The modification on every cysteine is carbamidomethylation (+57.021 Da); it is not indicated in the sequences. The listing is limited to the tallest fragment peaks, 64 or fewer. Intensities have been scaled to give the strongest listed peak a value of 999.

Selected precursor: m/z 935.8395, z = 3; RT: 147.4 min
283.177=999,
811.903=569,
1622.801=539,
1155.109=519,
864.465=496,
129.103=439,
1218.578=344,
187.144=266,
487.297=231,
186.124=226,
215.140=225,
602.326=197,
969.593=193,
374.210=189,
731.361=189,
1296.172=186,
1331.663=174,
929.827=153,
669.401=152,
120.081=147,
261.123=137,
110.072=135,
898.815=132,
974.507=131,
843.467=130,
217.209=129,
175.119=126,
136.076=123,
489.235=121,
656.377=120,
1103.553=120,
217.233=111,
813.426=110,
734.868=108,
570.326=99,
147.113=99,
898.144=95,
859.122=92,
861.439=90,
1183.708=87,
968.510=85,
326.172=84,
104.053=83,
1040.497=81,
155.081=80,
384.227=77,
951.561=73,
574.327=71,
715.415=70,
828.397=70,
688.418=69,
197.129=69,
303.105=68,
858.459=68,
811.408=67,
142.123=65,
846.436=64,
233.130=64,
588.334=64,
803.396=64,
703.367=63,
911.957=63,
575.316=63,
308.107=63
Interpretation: ITPGKPYILTVPGHLDEMQLDIQAR
Probability correct: 0.99
Modified residues: none | Precursor error: +2.6 ppm | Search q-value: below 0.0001 | Order taken from the database: P3-K5, P6-I8, P12-G13, Q23-A24
Marked peaks: y1 at 175.119; y3 at 374.210; y4 at 487.297; y5 at 602.326; y6 at 715.415; y7 at 843.467; y8 at 974.507; y9 at 1103.553; y10 at 1218.578; y11 at 1331.663; y12^2 at 734.868; y14 at 1622.801; y14^2 at 811.903; y15^2 at 861.439; y16^2 at 911.957; y17^2 at 968.510; y20^2 at 1155.109; y23^2 at 1296.172; y23^3 at 864.465; y24^3 at 898.144; b2 at 215.140; b11 at 1183.708; b13^2 at 669.401; y14-17^2 at 803.396; b2-18 at 197.129; a2 at 187.144; parent-18^3 at 929.827; PG internal at 155.081; GK internal at 186.124; PY-28 internal at 233.130; PY internal at 261.123; PGK internal at 283.177; TPGK internal at 384.227; PGKPYI internal at 656.377; immonium M at 104.053; immonium H at 110.072; immonium Y at 136.076

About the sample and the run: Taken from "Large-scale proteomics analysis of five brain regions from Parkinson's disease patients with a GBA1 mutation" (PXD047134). Sample from Homo sapiens. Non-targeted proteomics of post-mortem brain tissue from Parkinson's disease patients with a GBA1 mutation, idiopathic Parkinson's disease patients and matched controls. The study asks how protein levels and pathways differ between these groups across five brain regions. Recorded for this sample: material: brain tissue; clinical group: idiopathic Parkinson's disease. Cleaved with trypsin. Instrument and fragmentation method: Q Exactive HF, HCD.